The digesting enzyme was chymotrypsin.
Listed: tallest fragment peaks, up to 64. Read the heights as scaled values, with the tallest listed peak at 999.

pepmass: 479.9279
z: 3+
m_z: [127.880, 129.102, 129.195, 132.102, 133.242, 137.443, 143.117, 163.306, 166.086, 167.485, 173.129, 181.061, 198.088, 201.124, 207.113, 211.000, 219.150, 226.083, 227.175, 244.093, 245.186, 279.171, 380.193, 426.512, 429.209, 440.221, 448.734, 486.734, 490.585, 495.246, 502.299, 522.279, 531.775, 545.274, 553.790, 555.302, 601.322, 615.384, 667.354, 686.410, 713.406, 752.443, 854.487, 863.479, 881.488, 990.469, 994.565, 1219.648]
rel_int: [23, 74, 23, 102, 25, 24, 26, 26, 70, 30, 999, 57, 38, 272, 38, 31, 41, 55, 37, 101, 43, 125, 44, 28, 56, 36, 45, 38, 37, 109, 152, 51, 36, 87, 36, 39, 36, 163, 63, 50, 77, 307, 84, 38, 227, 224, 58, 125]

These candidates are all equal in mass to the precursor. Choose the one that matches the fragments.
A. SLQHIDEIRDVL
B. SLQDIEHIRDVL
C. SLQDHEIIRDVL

B fits best.

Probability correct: 99%
Matched peaks: 132.10 (y1 +L); 502.30 (y4 +RDV); 615.38 (y5 +I); 752.44 (y6 +H); 881.49 (y7 +E); 994.57 (y8 +I); 555.30 (y9++ +D); 201.12 (b2 +SL); 863.48 (y7-H2O); 1219.65 (y10-H2O); 667.35 (y11-NH3++); 173.13 (a2); 244.09 (QD internal); 380.19 (IEH internal); 522.28 (HIRD internal)